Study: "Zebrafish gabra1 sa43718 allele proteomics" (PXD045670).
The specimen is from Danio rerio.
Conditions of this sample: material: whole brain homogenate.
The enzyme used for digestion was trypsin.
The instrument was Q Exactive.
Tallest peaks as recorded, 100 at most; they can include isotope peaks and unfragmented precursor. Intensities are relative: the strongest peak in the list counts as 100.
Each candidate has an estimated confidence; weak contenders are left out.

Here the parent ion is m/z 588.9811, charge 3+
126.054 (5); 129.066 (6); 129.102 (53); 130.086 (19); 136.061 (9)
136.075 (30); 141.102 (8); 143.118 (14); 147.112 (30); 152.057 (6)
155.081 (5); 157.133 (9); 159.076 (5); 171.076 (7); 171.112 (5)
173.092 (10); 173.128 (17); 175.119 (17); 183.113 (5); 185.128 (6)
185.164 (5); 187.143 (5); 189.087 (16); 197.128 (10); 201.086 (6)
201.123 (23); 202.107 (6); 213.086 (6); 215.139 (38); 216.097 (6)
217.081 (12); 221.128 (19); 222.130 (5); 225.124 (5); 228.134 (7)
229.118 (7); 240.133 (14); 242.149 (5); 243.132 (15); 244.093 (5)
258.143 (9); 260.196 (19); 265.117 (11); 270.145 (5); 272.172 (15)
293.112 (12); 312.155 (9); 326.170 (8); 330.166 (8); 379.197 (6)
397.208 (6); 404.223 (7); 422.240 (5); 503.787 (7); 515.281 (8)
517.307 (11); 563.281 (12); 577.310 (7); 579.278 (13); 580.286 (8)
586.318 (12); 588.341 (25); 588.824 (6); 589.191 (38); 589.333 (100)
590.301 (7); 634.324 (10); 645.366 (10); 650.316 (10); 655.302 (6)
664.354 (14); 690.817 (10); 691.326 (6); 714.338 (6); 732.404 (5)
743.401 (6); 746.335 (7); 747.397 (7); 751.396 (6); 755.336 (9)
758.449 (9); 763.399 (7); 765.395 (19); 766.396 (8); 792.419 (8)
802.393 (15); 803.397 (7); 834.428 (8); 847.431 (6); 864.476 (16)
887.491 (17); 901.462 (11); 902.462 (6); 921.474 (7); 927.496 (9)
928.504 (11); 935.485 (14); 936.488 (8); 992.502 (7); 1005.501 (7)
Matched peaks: 147.112 [y1 +K] | 260.196 [y2 +L] | 577.310 [y5 +TTD] | 664.354 [y6 +S] | 765.395 [y7 +T] | 864.476 [y8 +V] | 217.081 [b2 +SE] | 802.393 [b7] | 901.462 [b8 +V] | 129.102 [y1-H2O] | 130.086 [y1-NH3] | 747.397 [y7-H2O] | 847.431 [y8-NH3] | 189.087 [a2] | 766.396 [y7+i] | 803.397 [b7+i] | 902.462 [b8+i]
Best candidate: SESLKQEVVTSTTDLK
How sure: confident
Modifications: none
Theoretical neutral mass: 1763.9153 Da
Protein match: Keratin, type 1, gene 19d (krt1-19d, Q1LXK0)
Residues: 268-283
Observed mass: 1763.921 Da